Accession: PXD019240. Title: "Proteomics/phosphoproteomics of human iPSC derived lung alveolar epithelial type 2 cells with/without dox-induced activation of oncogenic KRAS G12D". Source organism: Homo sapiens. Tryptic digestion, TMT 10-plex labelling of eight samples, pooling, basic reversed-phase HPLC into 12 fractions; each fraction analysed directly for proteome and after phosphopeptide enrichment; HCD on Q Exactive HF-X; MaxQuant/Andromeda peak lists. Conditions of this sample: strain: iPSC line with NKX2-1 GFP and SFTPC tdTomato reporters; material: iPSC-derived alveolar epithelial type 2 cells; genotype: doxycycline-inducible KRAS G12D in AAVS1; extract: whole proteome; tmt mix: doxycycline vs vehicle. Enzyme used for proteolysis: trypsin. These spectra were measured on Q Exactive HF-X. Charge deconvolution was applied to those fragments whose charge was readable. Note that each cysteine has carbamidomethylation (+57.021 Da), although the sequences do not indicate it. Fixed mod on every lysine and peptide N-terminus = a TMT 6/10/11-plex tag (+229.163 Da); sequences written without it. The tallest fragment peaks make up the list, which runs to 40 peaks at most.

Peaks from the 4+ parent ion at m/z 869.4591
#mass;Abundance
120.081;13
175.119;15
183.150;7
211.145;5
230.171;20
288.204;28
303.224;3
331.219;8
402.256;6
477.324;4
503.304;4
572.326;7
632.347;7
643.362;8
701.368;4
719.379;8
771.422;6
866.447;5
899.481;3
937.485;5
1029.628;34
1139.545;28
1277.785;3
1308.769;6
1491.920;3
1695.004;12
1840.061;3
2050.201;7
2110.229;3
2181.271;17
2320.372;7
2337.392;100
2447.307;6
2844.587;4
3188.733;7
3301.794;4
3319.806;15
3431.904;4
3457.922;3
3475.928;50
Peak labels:
- y2, 477.32
- y7, 1277.79
- y9, 1491.92
- y12, 1840.06
- b3, 572.33
- b4, 643.36
- b5, 771.42
- b6, 899.48
- F immonium, 120.08
- tag ion, 230.17
Peptide call: DNLAQQSFNMEQANYTIQSLKDTK (prob. 90%)
PTMs: only the fixed ones; Calculated monoisotopic mass: 3473.8069 Da; Precursor error: +0.1 ppm; Intensity explained: 15%; Bonds covered: 8 of 23; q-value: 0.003; Organism: Homo sapiens; Order taken from the database: D1-L3, S7-Q12, A13-Y15, T16-I17, Q18-D22, T23-K24